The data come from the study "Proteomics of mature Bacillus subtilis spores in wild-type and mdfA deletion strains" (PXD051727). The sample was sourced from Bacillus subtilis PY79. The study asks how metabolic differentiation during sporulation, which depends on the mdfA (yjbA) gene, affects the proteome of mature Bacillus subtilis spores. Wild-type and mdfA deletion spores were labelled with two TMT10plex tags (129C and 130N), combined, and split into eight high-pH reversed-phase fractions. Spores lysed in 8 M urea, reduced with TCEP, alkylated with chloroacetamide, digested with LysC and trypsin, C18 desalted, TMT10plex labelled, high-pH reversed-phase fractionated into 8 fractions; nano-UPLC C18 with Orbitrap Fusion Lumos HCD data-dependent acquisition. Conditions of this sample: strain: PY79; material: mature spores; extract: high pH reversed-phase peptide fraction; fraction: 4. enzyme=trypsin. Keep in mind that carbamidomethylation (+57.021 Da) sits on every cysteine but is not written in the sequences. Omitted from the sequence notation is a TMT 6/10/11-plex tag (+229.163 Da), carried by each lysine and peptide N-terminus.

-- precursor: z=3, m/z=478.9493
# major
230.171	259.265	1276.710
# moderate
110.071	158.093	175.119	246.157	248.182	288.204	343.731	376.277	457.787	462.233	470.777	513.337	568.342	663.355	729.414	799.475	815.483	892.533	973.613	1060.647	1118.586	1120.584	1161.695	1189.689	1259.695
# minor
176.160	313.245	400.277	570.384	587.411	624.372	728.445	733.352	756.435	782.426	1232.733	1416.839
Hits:
1. TKLGN(deam)SEAR | 95%
PTMs: deamidation on N5; Formula: C55[13C]8H109N15[15N]2O20; Mass error: +1.2 ppm; Share of listed intensity explained: 24%; Bond coverage: 4 of 8; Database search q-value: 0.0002; Protein: DNA gyrase subunit B (gyrB, P05652); Position in protein: 342-350; Taxon: Bacillus subtilis; Observed mass: 1433.826 Da; Stretches of unproven order: T1-N5
Annotation:
ion	m/z
y1	175.119
y2	246.157
y4	462.233
b5	973.613
b6	1060.647
b7	1189.689
y1-NH3	158.093
a7	1161.695
whole tag	230.171